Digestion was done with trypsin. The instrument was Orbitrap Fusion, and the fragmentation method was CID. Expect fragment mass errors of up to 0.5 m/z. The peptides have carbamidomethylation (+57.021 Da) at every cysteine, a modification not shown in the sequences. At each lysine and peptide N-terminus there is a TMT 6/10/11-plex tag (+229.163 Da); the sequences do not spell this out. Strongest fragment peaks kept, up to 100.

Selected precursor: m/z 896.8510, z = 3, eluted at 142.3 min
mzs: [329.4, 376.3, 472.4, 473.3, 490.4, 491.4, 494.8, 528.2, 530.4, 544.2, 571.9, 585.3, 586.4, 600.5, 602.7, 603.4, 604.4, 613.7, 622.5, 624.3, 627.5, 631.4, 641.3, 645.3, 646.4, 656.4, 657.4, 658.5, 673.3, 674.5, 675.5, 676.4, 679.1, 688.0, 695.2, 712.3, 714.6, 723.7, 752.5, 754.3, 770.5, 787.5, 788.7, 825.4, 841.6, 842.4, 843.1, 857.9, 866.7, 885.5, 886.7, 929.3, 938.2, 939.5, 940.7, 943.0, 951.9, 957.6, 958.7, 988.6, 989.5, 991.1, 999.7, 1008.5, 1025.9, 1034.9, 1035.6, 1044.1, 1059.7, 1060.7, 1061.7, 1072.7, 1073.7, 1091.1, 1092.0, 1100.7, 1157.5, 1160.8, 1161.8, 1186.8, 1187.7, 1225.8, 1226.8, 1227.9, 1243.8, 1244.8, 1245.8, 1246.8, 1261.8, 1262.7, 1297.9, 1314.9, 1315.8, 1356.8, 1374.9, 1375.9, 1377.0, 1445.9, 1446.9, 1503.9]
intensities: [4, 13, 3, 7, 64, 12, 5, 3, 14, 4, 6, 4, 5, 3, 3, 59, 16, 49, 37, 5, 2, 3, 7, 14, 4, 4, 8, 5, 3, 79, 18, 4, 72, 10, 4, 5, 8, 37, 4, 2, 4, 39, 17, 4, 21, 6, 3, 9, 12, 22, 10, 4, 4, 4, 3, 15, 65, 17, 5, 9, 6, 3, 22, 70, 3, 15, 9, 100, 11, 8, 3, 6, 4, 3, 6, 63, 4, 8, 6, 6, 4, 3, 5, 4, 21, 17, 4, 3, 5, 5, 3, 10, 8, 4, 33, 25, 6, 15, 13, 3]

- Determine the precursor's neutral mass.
  2687.531 Da, which is the difference m/z − 1.00728 multiplied by 3.

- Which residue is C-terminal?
  That is lysine (K).

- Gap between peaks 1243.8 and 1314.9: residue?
  For a gap of 71.1, the match is alanine (A), with residue mass 71.0.

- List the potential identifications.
  VSQTPVFATTIAGNDGLLAINK (prob. 99%)

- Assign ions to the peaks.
  674.5 is y4 | 679.1 is b11-H2O++ | 1008.5 is b18++ | 951.9 is b17++ | 490.4 is y2 | 603.4 is y3 | 787.5 is y5 | 622.5 is y10++ | 723.7 is b12++ | 1374.9 is b11 | 1375.9 is b11 13C | 1243.8 is y10 | 841.6 is b6 | 675.5 is y4 13C | 957.6 is y7 | 1244.8 is y10 13C | 604.4 is y3 13C | 1034.9 is b19-H2O++ | 1445.9 is b12 | 645.3 is b4 | 530.4 is b8++ | 1446.9 is b12 13C | 376.3 is y1 | 491.4 is y2 13C | 866.7 is b15++ | 1059.7 is b8 | 688.0 is b11++ | 1314.9 is y11 | 988.6 is b7 | 1160.8 is b9 | 714.6 is y12++ or b12-H2O++ | 1060.7 is b8 13C | 1315.8 is y11 13C | 657.4 is y4-NH3 | 1161.8 is b9 13C | 842.4 is b6 13C | 1186.8 is y9 | 989.5 is b7 13C | 1072.7 is y8 | 1261.8 is b10 | 958.7 is y7 13C | 1262.7 is b10 13C | 1226.8 is y10-NH3 | 586.4 is y3-NH3 | 329.4 is b1 | 646.4 is b4 13C | 1187.7 is y9 13C | 770.5 is y5-NH3 | 1073.7 is y8 13C | 1227.9 is y10-NH3 13C | 1356.8 is b11-H2O | 472.4 is y2-H2O | 1225.8 is y10-H2O

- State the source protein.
  Clathrin heavy chain (PAPYR_10260, A0ABQ8U846), residues 290 to 311.